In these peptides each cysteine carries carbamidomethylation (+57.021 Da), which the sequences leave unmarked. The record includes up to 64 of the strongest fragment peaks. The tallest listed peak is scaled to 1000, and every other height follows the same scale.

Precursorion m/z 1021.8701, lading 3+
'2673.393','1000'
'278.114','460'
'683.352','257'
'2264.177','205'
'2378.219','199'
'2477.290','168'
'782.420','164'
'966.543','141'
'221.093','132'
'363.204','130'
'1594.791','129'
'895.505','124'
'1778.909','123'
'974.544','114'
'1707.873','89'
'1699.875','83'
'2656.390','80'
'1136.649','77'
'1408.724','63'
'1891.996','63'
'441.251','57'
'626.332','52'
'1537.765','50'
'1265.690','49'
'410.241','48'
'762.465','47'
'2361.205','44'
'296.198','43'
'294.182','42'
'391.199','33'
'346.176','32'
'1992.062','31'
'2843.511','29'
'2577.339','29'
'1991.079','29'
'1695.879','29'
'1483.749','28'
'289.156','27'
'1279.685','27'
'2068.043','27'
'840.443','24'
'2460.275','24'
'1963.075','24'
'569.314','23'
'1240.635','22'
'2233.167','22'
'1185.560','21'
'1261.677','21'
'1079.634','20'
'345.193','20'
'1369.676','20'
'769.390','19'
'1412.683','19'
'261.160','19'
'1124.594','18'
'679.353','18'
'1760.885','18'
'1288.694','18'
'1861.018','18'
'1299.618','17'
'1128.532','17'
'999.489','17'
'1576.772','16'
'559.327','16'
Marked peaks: 294.182: y2 | 441.251: y3 | 569.314: y4 | 626.332: y5 | 683.352: y6 | 782.420: y7 | 895.505: y8 | 966.543: y9 | 1079.634: y10 | 1136.649: y11 | 1265.690: y12 | 1699.875: y16 | 2068.043: y19 | 2264.177: y21 | 2378.219: y22 | 2477.290: y23 | 2673.393: y25 | 2843.511: y27 | 221.093: b2 | 278.114: b3 | 391.199: b4 | 2361.205: y22-NH3 | 2460.275: y23-NH3 | 1279.685: y24-H2O^2+ | 2656.390: y25-NH3 | 363.204: a4 | 296.198: int. PVV | 410.241: int. PVVN
Leading candidate: GYGLPVVNPVRPDGTFEEGLALVGGQFFK - almost certain, 99%
Modified residues: none | Precursor mass error: +0.6 ppm | Matched intensity: 74% | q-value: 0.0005 | Source protein: Isoleucine--tRNA ligase (ileS, A0ABY3Z8U7) | Residues: 339-367 | Taxon: Streptomyces rimosus | Neutral mass: 3062.588 Da

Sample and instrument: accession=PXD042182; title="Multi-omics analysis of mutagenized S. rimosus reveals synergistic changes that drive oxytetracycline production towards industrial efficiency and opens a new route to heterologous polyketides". The sample comes from Streptomyces rimosus subsp. rimosus. Sample details: material: cells. For digestion, trypsin was used. Tandem mass spectra were obtained on Q Exactive HF. Note that fragments of known charge are reported as if singly charged.